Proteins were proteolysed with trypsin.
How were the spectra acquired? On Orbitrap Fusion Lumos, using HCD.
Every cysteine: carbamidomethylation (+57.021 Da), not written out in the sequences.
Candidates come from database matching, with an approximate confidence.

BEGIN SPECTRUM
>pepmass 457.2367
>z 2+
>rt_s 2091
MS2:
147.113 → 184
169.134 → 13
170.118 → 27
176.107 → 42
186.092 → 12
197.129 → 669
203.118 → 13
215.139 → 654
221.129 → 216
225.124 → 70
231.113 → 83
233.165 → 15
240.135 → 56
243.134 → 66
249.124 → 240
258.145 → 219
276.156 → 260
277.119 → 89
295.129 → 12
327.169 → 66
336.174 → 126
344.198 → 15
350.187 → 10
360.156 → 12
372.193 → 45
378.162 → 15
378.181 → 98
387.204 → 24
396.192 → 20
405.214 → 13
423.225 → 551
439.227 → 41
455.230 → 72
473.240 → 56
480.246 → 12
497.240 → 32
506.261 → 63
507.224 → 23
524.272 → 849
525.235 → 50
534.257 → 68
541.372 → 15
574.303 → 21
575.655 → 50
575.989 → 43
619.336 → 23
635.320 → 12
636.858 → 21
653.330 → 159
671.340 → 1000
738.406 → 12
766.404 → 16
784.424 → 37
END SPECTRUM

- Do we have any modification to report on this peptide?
  No modification to report.

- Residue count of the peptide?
  It contains 7 residues.

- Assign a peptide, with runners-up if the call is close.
  EIFTFEK, confident, 99%

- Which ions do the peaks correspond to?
  147.113 -> y1; 215.139 -> a2; 221.129 -> int FT-28; 225.124 -> b2-18; 231.113 -> int FT-18; 243.134 -> b2; 249.124 -> int FT; 258.145 -> y2-18; 276.156 -> y2; 277.119 -> int FE; 327.169 -> y5-18^2+; 336.174 -> y5^2+; 372.193 -> b3-18; 378.181 -> int FTF-18; 396.192 -> int FTF; 405.214 -> y3-18; 423.225 -> y3; 473.240 -> b4-18; 506.261 -> y4-18; 524.272 -> y4; 525.235 -> int FTFE; 653.330 -> y5-18; 671.340 -> y5; 784.424 -> y6

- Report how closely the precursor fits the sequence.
  Theory gives m/z 457.2369; the error is then -0.5 ppm.

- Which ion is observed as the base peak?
  The ion at m/z 671.340 is y5, corresponding to the last 5 residues (FTFEK), charge 1+.

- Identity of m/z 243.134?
  You are looking at b2 at m/z 243.134, which corresponds to the first 2 residues (EI), charge 1+.

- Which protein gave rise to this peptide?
  Erbin (ERBIN, Q96RT1, Homo sapiens), residues 40 to 46 (not unique: other genes encoding it, 1).